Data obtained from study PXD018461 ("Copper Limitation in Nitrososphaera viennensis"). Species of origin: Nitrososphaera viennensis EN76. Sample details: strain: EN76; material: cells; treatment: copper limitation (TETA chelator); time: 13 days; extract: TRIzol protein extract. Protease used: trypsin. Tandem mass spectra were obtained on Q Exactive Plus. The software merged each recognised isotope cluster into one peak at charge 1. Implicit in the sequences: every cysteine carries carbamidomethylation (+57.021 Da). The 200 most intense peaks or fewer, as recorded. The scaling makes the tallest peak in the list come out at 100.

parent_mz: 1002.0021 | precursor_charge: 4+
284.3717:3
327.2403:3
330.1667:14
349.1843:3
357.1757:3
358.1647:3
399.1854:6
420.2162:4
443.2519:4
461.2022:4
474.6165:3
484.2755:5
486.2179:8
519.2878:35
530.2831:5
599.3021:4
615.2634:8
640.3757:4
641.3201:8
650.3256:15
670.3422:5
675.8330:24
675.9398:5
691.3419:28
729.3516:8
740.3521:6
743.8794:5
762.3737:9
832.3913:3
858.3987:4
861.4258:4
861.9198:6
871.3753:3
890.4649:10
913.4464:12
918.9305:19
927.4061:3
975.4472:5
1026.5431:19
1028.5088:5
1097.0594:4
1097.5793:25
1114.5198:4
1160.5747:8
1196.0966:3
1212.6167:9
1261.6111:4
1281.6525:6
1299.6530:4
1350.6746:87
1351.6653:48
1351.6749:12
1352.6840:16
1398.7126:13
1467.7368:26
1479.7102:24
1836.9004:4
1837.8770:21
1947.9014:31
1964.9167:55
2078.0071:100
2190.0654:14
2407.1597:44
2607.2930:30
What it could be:
* ALGLEADKDIADSVSLSELIQDELEPSFEKAGDVASSR	confident
Backbone bonds with an ion: 22 of 37
Protein's organism: Nitrososphaera viennensis
Precursor neutral mass: 4003.979 Da
Stretches of unproven order: A1-E5, A6-D7, K8-D9, S15-L16, E18-L19, E23-L24, P26-E29, G32-D33, S36-R38
Identified fragments: 330.1667 internal LSE, 349.1843 y3, 357.1757 internal IQD, 420.2162 y4, 443.2519 internal LSEL, 461.2022 internal EPSF, 484.2755 b5, 486.2179 internal IQDE, 519.2878 y5, 641.3201 b13-H2O 2+, 650.3256 b13 2+, 670.3422 b7, 675.8330 y13 2+, 691.3419 y7, 740.3521 y14 2+, 762.3737 y8, 861.4258 y16 2+, 861.9198 y16 2+ isotope, 890.4649 y9, 913.4464 b9, 918.9305 y17 2+, 1026.5431 b10, 1097.5793 b11, 1160.5747 y21 2+, 1212.6167 b12, 1281.6525 b13-H2O, 1299.6530 b13, 1350.6746 y13, 1351.6749 y13 isotope, 1352.6840 y13 2nd isotope, 1398.7126 b14, 1467.7368 b15-H2O, 1479.7102 y14, 1947.9014 y18-NH3, 1964.9167 y18, 2078.0071 y19, 2407.1597 y22, 2607.2930 y24